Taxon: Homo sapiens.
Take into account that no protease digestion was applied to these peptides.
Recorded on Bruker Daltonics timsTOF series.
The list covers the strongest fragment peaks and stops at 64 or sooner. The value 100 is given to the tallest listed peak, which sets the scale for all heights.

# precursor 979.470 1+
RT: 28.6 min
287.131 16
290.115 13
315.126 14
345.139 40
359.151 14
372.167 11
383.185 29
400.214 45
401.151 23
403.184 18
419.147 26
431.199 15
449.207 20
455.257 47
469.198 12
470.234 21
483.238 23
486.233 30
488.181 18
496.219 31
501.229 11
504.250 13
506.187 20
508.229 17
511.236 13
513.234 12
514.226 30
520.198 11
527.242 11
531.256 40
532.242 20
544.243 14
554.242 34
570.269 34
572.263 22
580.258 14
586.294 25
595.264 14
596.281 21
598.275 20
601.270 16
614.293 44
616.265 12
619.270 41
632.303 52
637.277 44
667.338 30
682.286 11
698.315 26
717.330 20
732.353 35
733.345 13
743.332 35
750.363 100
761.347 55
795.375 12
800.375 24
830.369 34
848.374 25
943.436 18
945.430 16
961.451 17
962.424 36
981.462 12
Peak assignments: 580.258 is y5, 637.277 is y6 +G, 750.363 is y7 +I, 400.214 is b4, 531.256 is b5 +M, 632.303 is b6 +T, 761.347 is b7 +E, 848.374 is b8 +S, 619.270 is y6-H2O, 732.353 is y7-H2O, 383.185 is b4-NH3, 513.234 is b5-H2O, 514.226 is b5-NH3, 614.293 is b6-H2O, 743.332 is b7-H2O, 830.369 is b8-H2O, 733.345 is a7, 961.451 is p-H2O, 962.424 is p-NH3, 290.115 is internal-GMT
What it could be: {"TQIGMTESL": "confident"}
Modifications: none
Formula: C40H70N10O16S
Theoretical neutral mass: 978.4692 Da
Explained intensity: 45%
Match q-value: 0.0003
Species: Homo sapiens
Measured neutral mass: 978.463 Da